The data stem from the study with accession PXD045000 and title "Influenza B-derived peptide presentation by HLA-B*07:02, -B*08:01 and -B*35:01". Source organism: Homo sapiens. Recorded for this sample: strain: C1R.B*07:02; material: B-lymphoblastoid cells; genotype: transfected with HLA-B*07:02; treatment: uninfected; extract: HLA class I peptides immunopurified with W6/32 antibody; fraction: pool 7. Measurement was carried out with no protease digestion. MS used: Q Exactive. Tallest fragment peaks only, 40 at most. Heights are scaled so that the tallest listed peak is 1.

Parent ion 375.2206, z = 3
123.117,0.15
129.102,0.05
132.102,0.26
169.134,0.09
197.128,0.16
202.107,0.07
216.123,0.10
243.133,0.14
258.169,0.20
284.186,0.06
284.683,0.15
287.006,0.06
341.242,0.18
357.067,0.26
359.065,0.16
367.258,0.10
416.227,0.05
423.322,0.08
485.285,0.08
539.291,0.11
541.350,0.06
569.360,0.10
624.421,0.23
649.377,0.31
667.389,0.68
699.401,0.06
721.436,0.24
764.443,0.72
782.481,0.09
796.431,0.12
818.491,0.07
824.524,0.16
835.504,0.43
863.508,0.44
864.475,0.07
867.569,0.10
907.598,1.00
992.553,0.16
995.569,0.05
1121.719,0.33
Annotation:
y1 +I: 132.102
b6: 667.389
b7 +P: 764.443
b8 +V: 863.508
b9 +E: 992.553
y2-H2O: 243.133
b6-H2O: 649.377
internal-PRGLD: 539.291
ID: KPRGLDPVEI (almost certain, 99%)
Formula: C50H86N14O15; Precursor mass error: +0.2 ppm; Intensity explained: 36%; Bond coverage: 4 of 9; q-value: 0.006; Source protein: SWI/SNF-related matrix-associated actin-dependent regulator of chromatin subfamily A member 4 (SMARCA4, P51532); Position in protein: 357-366; Protein's organism: Homo sapiens; Measured neutral mass: 1122.640 Da; Order not shown by the fragments: K1-D6